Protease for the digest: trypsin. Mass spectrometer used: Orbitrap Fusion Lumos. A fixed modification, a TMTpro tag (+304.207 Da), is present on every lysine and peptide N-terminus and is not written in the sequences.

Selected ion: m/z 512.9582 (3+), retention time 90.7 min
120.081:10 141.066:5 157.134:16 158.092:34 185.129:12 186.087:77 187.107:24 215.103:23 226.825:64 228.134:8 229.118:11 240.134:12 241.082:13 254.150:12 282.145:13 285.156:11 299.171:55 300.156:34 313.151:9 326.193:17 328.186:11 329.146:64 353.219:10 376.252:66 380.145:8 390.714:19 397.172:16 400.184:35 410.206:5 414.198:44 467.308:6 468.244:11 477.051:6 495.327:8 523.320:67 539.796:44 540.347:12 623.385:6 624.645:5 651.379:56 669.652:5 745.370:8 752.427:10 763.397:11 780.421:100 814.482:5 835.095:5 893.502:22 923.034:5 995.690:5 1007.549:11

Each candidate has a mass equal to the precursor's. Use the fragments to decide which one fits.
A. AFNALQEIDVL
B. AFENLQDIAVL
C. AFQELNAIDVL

Pick C, AFQELNAIDVL.

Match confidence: secure
Assignments: 780.421 is b4; 523.320 is b2; 376.252 is b1; 651.379 is b3; 299.171 is internal LNA; 414.198 is internal NAID; 300.156 is internal AID; 893.502 is b5; 1007.549 is b6; 328.186 is y3-H2O; 763.397 is b4-NH3; 120.081 is imm F; 752.427 is a4; 495.327 is a2; 623.385 is a3